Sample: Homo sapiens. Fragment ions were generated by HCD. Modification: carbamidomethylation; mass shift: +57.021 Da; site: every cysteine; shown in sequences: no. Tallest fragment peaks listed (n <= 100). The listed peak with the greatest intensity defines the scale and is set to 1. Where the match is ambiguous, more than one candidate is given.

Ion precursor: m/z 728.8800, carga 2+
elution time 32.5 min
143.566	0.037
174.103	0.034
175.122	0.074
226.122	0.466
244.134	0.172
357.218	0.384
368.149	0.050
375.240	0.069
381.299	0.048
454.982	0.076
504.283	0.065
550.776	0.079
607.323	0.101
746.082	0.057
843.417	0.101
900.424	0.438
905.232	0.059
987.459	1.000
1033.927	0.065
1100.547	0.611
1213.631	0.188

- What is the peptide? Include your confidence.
  GSVLLSGSHDETVR
Probability: 99%

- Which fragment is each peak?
  y9+ = 987.46, y10+ = 1100.55, b3-H2O+ = 226.12, y8+ = 900.42, b4+ = 357.22, y11+ = 1213.63, b3+ = 244.13, y11++ = 607.32, y10++ = 550.78, y1+ = 175.12, y3+ = 375.24, y4+ = 504.28

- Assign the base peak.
  The identity of the m/z 987.459 peak is y9+: the last 9 residues (SGSHDETVR), charge 1+.

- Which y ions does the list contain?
  y1, y3, y4, y8, y9, y10 and y11.

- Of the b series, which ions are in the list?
  b3 and b4.